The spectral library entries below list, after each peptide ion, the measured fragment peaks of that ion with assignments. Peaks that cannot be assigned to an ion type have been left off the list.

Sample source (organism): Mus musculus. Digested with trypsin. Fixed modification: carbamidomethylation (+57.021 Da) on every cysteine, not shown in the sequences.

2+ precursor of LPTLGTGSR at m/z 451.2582
- 112.09(4.5) <imm R-NH3>
- 129.11(5.0) <imm R>
- 157.11(4.4) <y(1)-H2O>
- 158.09(11.5) <y(1)-NH3>
- 175.12(100.0) <y(1)>
- 183.15(13.8) <a(2)>
- 211.14(9.1) <b(2)>
- 294.18(6.7) <b(3)-H2O>
- 312.19(7.5) <b(3)>
- 337.18(4.6) <y(7)-H2O²⁺>
- 385.71(5.3) <y(8)-H2O²⁺>
- 394.72(45.7) <y(8)²⁺>
- 477.24(39.1) <y(5)>
- 590.33(38.8) <y(6)>
- 691.37(46.4) <y(7)>
- 788.42(13.6) <y(8)>
Probability correct: 0.98

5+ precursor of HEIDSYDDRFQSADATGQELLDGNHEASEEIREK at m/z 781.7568
- 101.07(12.6) <imm Q>
- 102.06(12.3) <imm E>
- 110.07(27.6) <imm H>
- 129.10(9.0) <y(1)-H2O>
- 136.08(22.8) <imm Y>
- 159.08(8.2) <int SA>
- 186.09(17.3) <int GQ>
- 201.12(5.1) <int ID-CO>
- 229.12(6.2) <int ID>
- 239.11(7.4) <a(2)>
- 249.10(7.1) <b(2)-H2O>
- 258.11(8.3) <int QE>
- 267.11(37.2) <b(2)>
- 274.10(6.3) <int SAD>
- 287.13(6.5) <int QSA>
- 315.13(6.7) <int GQE>
- 380.19(8.0) <b(3)>
- 432.26(5.3) <y(3)>
- 495.22(11.3) <b(4)>
- 542.93(6.0) <y(14)³⁺>
- 545.34(10.3) <y(4)>
- 582.25(7.0) <b(5)>
- 614.30(11.6) <y(10)²⁺>
- 691.31(13.4) <y(12)-NH3²⁺>
- 699.83(45.4) <y(12)²⁺>
- 703.80(30.2) <b(11)²⁺>
- 722.64(10.9) <b(19)³⁺>
- 738.31(9.9) <b(12)-H2O²⁺>
- 747.32(18.1) <b(12)²⁺>
- 748.84(14.2) <y(13)-NH3²⁺>
- 757.35(71.9) <y(13)²⁺>
- 773.84(8.6) <b(13)-H2O²⁺>
- 804.88(6.3) <y(14)-H2O²⁺>
- 805.38(13.5) <y(14)-NH3²⁺>
- 813.89(100.0) <y(14)²⁺>
- 831.84(5.2) <b(14)-NH3²⁺>
- 840.35(75.5) <b(14)²⁺>
- 860.34(10.0) <b(7)>
- 867.36(6.4) <b(15)-NH3²⁺>
- 870.43(64.5) <y(15)²⁺>
- 875.87(62.6) <b(15)²⁺>
- 917.39(14.9) <b(16)-H2O²⁺>
- 925.95(20.0) <y(16)-H2O²⁺>
- 934.95(47.9) <y(16)²⁺>
- 945.90(7.8) <b(17)-H2O²⁺>
- 954.90(19.8) <b(17)²⁺>
- 961.50(19.3) <y(8)>
- 990.47(14.6) <y(17)-NH3²⁺>
- 998.98(10.4) <y(17)²⁺>
- 1018.49(10.6) <y(18)-H2O²⁺>
- 1027.49(23.1) <y(18)²⁺>
- 1074.94(6.9) <b(19)-NH3²⁺>
- 1083.45(27.5) <b(19)²⁺>
- 1090.54(15.3) <y(9)>
- 1227.59(5.0) <y(10)>
Probability correct: 0.99

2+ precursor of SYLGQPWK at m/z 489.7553
- 101.07(2.9) <imm Q>
- 129.10(43.6) <y(1)-H2O>
- 130.09(11.4) <y(1)-NH3>
- 136.08(23.1) <imm Y>
- 143.12(2.3) <int LG-CO>
- 147.11(15.2) <y(1)>
- 158.09(2.2) <int GQ-CO>
- 159.09(2.0) <imm W>
- 171.11(2.8) <int LG>
- 186.09(3.6) <int GQ>
- 223.11(100.0) <a(2)>
- 226.12(1.8) <int QP>
- 251.10(20.0) <b(2)>
- 256.14(6.5) <int PW-CO>
- 283.14(1.8) <int GQP>
- 284.14(14.6) <int PW>
- 299.17(2.7) <int LGQ>
- 333.19(5.6) <y(2)>
- 430.24(44.4) <y(3)>
- 540.29(2.1) <y(4)-H2O>
- 541.28(4.2) <y(4)-NH3>
- 615.32(21.1) <y(5)>
- 711.38(1.9) <y(6)-NH3>
- 728.41(35.0) <y(6)>
Probability correct: 0.99